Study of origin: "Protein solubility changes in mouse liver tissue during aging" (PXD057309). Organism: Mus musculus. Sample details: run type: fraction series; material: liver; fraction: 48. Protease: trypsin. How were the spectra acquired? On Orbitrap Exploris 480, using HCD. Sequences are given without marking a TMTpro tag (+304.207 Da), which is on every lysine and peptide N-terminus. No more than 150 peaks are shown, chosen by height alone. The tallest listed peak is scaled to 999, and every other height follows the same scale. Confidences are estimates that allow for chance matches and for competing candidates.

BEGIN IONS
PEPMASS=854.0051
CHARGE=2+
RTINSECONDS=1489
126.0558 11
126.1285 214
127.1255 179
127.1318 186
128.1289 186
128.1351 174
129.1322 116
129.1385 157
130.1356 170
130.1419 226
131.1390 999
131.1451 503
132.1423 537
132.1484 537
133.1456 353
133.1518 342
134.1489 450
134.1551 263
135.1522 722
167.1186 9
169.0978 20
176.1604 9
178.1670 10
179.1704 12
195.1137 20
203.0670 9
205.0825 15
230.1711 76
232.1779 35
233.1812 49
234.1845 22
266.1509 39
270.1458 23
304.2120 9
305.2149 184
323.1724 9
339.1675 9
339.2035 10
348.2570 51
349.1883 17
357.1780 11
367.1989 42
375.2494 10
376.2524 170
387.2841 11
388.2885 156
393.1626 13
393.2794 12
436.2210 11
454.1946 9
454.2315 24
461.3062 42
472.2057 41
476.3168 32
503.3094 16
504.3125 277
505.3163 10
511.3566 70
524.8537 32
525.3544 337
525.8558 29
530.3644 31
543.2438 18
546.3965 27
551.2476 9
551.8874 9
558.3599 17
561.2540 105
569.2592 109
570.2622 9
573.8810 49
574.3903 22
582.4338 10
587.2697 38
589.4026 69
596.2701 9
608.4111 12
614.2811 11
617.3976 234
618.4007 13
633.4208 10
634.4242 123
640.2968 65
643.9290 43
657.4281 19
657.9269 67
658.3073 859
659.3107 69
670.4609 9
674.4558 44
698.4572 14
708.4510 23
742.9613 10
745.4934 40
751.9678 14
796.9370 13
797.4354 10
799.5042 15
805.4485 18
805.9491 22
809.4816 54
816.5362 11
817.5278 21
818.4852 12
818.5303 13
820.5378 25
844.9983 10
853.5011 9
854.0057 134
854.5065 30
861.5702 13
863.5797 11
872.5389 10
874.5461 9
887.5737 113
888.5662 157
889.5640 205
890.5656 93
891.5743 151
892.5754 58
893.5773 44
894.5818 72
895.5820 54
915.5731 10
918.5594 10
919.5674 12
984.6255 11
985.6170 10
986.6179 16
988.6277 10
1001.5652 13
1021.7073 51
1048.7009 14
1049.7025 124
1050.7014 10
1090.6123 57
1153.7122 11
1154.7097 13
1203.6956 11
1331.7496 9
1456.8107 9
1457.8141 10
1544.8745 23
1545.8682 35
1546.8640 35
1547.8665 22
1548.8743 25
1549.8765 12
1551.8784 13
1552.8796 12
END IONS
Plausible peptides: {"AQLKPPATSDA": "99%"}
Molecular formula: C63[13C]14H129N15[15N]4O23
Calculated mass: 1705.9860 Da
Error: +5.7 ppm
Cleavages seen: 9 of 10
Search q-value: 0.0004
Source protein: Integrin alpha-5 (Itga5, P11688)
Taxon: Mus musculus
Order not shown by the fragments: P6-A7
Ion assignments: 126.1285 reporter, 127.1255 reporter, 127.1318 reporter, 128.1289 reporter, 128.1351 reporter, 129.1322 reporter, 129.1385 reporter, 130.1356 reporter, 130.1419 reporter, 131.1390 reporter, 131.1451 reporter, 132.1423 reporter, 132.1484 reporter, 133.1456 reporter, 133.1518 reporter, 134.1489 reporter, 134.1551 reporter, 135.1522 reporter, 167.1186 int. PP-CO, 169.0978 int. PA, 195.1137 int. PP, 203.0670 int. SD, 205.0825 y(2), 266.1509 int. PPA, 270.1458 int. PAT, 305.2149 whole tag, 348.2570 a(1), 357.1780 int. PATS, 367.1989 int. PPAT, 376.2524 b(1), 393.1626 y(4), 454.2315 int. PPATS, 472.2057 int. PATSD, 476.3168 a(2), 504.3125 b(2), 505.3163 b(2) iso1, 530.3644 int. KP, 543.2438 y(6)-H2O, 546.3965 int. LK, 561.2540 y(6), 569.2592 int. PPATSD, 570.2622 int. PPATSD iso1, 573.8810 b(5)++, 589.4026 a(3), 617.3976 b(3), 618.4007 b(3) iso1, 640.2968 y(7)-H2O, 657.9269 b(7)++, 658.3073 y(7), 659.3107 y(7) iso1, 674.4558 int. QLK, 698.4572 int. KPPA, 708.4510 b(8)++, 742.9613 b(9)-H2O++, 751.9678 b(9)++, 809.4816 b(10)++, 844.9983 parent-H2O++, 854.0057 parent++, 854.5065 parent++ iso1, 1021.7073 a(4), 1049.7025 b(4), 1050.7014 b(4) iso1, 1090.6123 y(8), 1203.6956 y(9), 1331.7496 y(10)